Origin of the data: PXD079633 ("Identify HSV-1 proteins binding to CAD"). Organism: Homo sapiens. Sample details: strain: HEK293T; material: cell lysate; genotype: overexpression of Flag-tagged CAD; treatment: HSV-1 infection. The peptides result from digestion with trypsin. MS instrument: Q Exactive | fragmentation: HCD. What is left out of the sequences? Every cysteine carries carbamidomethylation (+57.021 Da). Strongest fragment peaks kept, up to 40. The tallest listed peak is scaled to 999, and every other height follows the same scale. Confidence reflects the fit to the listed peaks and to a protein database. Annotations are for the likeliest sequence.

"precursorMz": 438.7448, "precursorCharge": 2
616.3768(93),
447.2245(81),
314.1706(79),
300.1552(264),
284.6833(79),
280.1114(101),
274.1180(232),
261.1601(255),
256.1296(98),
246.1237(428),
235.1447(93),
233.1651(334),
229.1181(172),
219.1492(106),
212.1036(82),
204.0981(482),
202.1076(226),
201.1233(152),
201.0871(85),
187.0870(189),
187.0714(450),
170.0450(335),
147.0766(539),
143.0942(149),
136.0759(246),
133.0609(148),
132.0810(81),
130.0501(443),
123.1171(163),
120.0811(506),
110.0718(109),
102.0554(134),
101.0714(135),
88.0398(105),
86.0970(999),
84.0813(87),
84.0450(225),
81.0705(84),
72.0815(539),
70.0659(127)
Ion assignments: none
ID: no reliable match
Neutral mass: 875.475 Da